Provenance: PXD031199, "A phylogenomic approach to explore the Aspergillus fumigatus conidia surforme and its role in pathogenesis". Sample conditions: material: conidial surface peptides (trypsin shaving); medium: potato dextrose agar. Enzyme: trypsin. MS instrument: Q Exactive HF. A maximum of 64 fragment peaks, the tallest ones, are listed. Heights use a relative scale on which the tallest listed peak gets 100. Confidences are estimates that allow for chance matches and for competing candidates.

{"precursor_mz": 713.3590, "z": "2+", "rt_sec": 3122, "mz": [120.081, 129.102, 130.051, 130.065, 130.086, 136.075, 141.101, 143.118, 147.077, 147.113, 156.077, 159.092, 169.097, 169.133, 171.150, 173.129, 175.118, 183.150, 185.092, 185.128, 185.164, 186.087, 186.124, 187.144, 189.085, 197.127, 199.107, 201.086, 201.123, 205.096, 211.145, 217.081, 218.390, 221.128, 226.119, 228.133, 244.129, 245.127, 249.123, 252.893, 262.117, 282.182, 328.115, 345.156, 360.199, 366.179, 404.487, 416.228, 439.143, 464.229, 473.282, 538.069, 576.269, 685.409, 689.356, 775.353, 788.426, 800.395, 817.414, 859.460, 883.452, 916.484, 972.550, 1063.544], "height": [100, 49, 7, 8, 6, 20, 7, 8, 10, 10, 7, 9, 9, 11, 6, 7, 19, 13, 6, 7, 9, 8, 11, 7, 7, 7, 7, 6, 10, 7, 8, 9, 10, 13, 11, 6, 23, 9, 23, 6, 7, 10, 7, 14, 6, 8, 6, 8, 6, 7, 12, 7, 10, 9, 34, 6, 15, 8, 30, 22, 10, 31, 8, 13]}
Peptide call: GGFTFVQSELGQR
Match confidence: 0.99
Other contenders: none in contention
PTMs: none; Calculated mass: 1424.7048 Da; Measured neutral mass: 1424.703 Da; Residues whose order the peaks leave open: G1-F3, S8-E9, G11-Q12
Ion assignments: 120.081 imm. F, 175.118 y1, 262.117 b3, 345.156 b4-H2O, 360.199 y3, 473.282 y4, 689.356 y6, 800.395 y7-NH3, 817.414 y7, 916.484 y8, 1063.544 y9